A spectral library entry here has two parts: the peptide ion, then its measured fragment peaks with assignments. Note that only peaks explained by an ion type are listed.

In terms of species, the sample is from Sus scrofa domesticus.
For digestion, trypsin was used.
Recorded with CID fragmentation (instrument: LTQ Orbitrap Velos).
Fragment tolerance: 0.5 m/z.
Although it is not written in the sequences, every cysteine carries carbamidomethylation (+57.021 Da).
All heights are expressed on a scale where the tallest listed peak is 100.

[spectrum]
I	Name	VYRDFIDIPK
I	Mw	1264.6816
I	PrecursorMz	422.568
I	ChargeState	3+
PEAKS
136.05  4.4 imm Y
226.26  3.9 y2-H2O
235.17  15.2 a2
244.19  16.0 y2
263.33  12.7 b2
293.24  3.8 y5 2+
341.31  8.7 b5 2+
357.42  16.3 y3
366.81  10.2 y6 2+
383.96  87.5 y9-H2O 3+
455.48  16.5 b7 2+
472.35  100.0 y4
473.44  14.1 y4 iso1
502.44  16.5 y8 2+
534.46  2.9 b4
584.07  62.4 y9 2+
681.51  28.1 b5
682.53  3.6 b5 iso1
How sure: 0.99

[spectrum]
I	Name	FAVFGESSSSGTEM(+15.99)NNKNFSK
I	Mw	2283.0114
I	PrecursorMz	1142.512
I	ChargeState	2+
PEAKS
381.19  5.0 y3
495.18  13.5 y4
633.56  4.9 b6-H2O
851.58  6.5 y7
952.58  14.6 b18 2+
999.59  6.0 b10
1000.46  4.3 b10 iso1
1110.76  100.0 y9-NH3
1111.63  21.8 y9-NH3 iso1
1285.65  12.4 y11
1354.78  4.5 y12-H2O
1372.67  4.3 y12
1442.61  7.3 y13-NH3
1459.78  11.0 y13
1546.83  7.9 y14
1789.85  9.8 b17
How sure: 0.99

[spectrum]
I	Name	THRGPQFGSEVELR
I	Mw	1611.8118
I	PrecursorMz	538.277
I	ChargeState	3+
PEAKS
175.15  12.1 y1
239.20  18.4 b2
288.36  100.0 y2
395.32  15.2 b3 or y7 2+
412.95  45.3 b7 2+
417.41  37.6 y3
441.43  37.8 b8 2+
452.26  9.2 b4
504.95  82.7 y13 3+
516.37  8.2 y4
540.42  7.6 b10-H2O 2+
549.43  20.4 b5
610.22  6.3 y11 2+
645.43  27.7 y5
646.38  8.5 y5 iso1
663.60  60.6 b12 2+
677.41  18.3 b6
688.13  73.6 y12 2+
732.50  34.9 y6
733.53  12.0 y6 iso1
789.50  58.9 y7
790.50  22.1 y7 iso1
936.62  27.6 y8
How sure: 0.99

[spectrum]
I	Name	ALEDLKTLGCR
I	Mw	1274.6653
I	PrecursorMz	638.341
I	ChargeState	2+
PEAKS
185.11  8.5 b2
314.13  8.1 b3
392.19  45.3 y3
393.20  15.8 y3 iso1
429.25  35.6 b4
430.29  12.8 b4 iso1
481.73  13.4 y8 2+
505.26  50.2 y4
542.30  20.1 b5
543.30  6.8 b5 iso1
546.51  29.1 y9 2+
606.37  100.0 y5
716.38  7.3 y6-H2O
717.43  10.6 y6-NH3
734.46  73.9 y6
771.54  7.8 b7
847.54  35.9 y7
866.65  10.7 b8-H2O
945.56  6.8 y8-NH3
962.60  11.1 y8
How sure: 0.99